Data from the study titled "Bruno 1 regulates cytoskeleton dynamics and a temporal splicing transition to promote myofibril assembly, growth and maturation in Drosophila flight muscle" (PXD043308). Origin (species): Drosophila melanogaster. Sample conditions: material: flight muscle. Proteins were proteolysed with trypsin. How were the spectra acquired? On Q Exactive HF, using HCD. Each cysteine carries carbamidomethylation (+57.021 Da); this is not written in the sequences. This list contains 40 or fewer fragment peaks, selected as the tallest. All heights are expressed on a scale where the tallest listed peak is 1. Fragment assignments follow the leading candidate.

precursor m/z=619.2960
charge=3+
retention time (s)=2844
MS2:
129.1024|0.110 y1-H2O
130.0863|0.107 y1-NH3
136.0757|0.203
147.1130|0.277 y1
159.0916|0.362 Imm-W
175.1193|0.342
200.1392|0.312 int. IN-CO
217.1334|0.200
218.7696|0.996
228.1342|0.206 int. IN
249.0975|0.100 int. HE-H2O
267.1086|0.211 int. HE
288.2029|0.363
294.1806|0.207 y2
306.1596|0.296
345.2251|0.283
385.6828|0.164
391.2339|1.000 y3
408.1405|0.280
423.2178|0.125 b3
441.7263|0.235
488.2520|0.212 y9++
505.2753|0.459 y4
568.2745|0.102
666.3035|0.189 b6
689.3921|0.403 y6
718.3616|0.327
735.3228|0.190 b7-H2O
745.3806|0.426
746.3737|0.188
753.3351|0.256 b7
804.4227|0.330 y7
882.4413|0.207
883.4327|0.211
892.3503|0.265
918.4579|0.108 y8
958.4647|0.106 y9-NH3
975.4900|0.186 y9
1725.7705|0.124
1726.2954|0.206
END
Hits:
1. WVHEGGSQGNDAINPFK [99%]
Bond coverage: 11 of 16; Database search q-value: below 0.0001; Precursor neutral mass: 1854.866 Da; Order taken from the database: W1-H3, E4-G6, A12-I13